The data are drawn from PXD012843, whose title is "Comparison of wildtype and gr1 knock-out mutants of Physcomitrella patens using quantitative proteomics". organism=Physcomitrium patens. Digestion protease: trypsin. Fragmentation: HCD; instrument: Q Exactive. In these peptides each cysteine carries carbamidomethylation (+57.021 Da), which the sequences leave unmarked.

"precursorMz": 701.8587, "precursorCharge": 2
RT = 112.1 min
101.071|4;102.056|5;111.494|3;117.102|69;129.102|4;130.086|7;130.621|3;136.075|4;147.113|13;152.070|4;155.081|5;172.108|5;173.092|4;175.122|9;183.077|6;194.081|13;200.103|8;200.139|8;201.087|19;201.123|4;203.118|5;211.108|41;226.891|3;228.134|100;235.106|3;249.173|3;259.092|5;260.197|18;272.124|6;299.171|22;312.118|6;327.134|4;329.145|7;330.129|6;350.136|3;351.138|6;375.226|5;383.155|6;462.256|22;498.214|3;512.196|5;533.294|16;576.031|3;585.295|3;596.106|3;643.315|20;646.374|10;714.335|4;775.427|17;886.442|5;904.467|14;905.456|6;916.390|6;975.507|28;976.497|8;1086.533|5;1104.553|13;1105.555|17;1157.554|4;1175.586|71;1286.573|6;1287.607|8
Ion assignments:
y1 +K: 147.113
y2 +I: 260.197
y3 +D: 375.226
y4 +S: 462.256
y5 +A: 533.294
y6 +L: 646.374
y7 +E: 775.427
y8 +E: 904.467
y9 +A: 975.507
y10 +E: 1104.553
y11 +A: 1175.586
b2 +VQ: 228.134
b3 +A: 299.171
y1-H2O: 129.102
y1-NH3: 130.086
y8-H2O: 886.442
y10-H2O: 1086.533
y11-H2O: 1157.554
y12-H2O(2+): 643.315
b2-NH3: 211.108
a2: 200.139
internal QA-CO: 172.108
internal AE-CO: 173.092
internal AE-H2O: 183.077
internal QA: 200.103
internal AE: 201.087
internal EE: 259.092
internal AEA: 272.124
internal EAE-H2O: 312.118
internal QAE: 329.145
internal EAE: 330.129
imm. Q: 101.071
imm. E: 102.056
y10 isotope: 1105.555
Possible peptides:
1. VQAEAEELASDIK | 99%
Modified residues: none; Formula: C59H99N15O24; Monoisotopic mass: 1401.6987 Da; Mass error: +2.9 ppm; Matched intensity: 73%; Bonds covered: 11 of 12; Source protein: Rhodanese domain-containing protein (LOC112287651, A9SUK7); Location: 472-484; Species: Physcomitrium patens; Observed mass: 1401.703 Da; Stretches of unproven order: V1-Q2